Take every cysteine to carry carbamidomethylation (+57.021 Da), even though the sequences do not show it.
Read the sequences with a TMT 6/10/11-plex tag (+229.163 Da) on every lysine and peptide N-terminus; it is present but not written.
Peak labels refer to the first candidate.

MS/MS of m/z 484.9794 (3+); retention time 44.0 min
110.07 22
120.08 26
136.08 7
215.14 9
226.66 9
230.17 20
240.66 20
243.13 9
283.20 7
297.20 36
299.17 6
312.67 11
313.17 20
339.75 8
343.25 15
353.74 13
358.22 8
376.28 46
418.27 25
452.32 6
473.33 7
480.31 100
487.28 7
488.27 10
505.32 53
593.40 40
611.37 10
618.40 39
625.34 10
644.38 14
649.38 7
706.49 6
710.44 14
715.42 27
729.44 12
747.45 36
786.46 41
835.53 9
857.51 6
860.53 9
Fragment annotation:
y1	376.28
y2	505.32
y3	618.40
y4	747.45
y5	860.53
b1	343.25
b2	480.31
b2++	240.66
b3	593.40
b3++	297.20
b4	706.49
b4++	353.74
b5	835.53
b5++	418.27
y4-H2O	729.44
a2	452.32
int LE-CO	215.14
int LE	243.13
imm. H	110.07
whole tag	230.17
Leading candidate: IHLLELEK
Reliability: 80%
Competing matches: LHIIELEK, 20%
Neutral mass: 1451.916 Da

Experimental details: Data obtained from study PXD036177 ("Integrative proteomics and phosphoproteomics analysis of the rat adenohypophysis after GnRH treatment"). The sample derives from Rattus norvegicus. Proteins were digested with trypsin. Recorded with HCD fragmentation (instrument: Q Exactive HF).